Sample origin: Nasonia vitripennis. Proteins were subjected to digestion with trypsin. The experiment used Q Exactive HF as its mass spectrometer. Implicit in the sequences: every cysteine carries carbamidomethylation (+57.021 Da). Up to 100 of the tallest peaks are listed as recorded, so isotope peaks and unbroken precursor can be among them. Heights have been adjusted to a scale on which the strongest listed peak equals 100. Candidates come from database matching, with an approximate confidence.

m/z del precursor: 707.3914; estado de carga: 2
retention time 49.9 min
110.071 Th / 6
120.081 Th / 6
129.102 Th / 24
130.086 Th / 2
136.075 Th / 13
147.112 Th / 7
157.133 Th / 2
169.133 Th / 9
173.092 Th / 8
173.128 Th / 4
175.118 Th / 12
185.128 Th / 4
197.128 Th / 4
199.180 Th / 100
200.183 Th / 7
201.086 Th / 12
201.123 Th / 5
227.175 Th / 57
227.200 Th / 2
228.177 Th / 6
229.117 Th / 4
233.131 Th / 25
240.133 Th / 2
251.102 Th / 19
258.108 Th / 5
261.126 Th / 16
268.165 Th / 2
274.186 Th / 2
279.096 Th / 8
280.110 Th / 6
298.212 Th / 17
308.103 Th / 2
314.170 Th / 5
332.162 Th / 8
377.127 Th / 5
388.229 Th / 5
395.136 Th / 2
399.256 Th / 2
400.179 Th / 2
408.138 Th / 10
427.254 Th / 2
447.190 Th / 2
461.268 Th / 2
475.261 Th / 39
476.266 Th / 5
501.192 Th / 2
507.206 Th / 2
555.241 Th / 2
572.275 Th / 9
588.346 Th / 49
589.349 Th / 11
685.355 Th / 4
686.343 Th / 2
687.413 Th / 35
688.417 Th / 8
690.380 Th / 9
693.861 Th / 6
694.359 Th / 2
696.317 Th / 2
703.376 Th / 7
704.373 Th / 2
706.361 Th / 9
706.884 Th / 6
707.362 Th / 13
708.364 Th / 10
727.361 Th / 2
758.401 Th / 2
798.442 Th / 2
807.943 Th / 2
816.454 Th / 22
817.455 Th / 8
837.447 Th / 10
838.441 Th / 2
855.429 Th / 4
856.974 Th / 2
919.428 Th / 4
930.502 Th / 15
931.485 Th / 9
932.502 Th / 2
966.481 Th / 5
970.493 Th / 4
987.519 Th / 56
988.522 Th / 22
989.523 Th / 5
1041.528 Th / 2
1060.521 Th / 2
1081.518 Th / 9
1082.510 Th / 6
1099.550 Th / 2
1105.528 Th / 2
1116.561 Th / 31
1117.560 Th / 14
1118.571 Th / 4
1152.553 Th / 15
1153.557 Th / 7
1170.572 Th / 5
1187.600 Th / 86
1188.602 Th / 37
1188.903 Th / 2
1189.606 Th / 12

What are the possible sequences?
LIAEGNEVISNVR - 99%

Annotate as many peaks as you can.
157.133 = internal IA-28 | 173.092 = internal AE-28 | 173.128 = internal IS-28 | 175.118 = y1 | 185.128 = internal IA | 199.180 = a2 | 200.183 = a2 isotope | 201.086 = internal AE | 201.123 = internal IS | 227.175 = b2 | 228.177 = b2 isotope | 229.117 = internal EV | 258.108 = internal AEG | 274.186 = y2 | 298.212 = b3 | 314.170 = internal IAE | 388.229 = y3 | 399.256 = a4 | 400.179 = internal GNEV | 427.254 = b4 | 475.261 = y4 | 476.266 = y4 isotope | 588.346 = y5 | 589.349 = y5 isotope | 687.413 = y6 | 688.417 = y6 isotope | 727.361 = b7 | 798.442 = y7-18 | 816.454 = y7 | 817.455 = y7 isotope | 930.502 = y8 | 970.493 = y9-17 | 987.519 = y9 | 988.522 = y9 isotope | 989.523 = y9 2nd isotope | 1116.561 = y10 | 1117.560 = y10 isotope | 1118.571 = y10 2nd isotope | 1170.572 = y11-17 | 1187.600 = y11 | 1188.602 = y11 isotope
Probably co-isolated: DYEVVKPTKEDIDIVNSR (3+, m/z 707.36): 279.096 = b2 | 408.138 = b3 | 507.206 = b4 | 703.376 = y6 | 931.485 = y8 | 1060.521 = y9 | 1189.606 = b10